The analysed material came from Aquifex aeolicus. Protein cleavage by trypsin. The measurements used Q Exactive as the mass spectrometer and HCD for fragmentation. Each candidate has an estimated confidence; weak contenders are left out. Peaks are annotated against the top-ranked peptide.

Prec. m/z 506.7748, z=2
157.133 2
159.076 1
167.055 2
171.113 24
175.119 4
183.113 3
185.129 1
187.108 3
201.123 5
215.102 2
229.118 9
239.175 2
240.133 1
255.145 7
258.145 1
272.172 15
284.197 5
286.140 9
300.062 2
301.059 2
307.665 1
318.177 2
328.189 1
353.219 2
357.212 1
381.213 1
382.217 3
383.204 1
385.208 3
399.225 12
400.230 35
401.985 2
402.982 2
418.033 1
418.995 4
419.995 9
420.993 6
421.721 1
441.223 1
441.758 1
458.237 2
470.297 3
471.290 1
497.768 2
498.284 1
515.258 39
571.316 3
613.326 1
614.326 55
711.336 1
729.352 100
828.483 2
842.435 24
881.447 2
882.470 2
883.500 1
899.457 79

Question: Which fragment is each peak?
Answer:
171.11 → b2
175.12 → y1
187.11 → int. DV-CO
201.12 → int. LD-CO
215.10 → int. DV
229.12 → int. LD
255.15 → y2-NH3
272.17 → y2
284.20 → b3
286.14 → int. GLD
307.67 → y5++
328.19 → int. LDV
381.21 → b4-H2O
382.22 → y3-H2O
383.20 → y3-NH3
385.21 → int. GLDV
399.23 → b4
400.23 → y3
421.72 → y7++
441.22 → y8-H2O++
497.77 → parent-H2O++
515.26 → y4
614.33 → y5
711.34 → y6-H2O
729.35 → y6
842.44 → y7
881.45 → y8-H2O
899.46 → y8

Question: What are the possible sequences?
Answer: LGLDVDQPR (99%)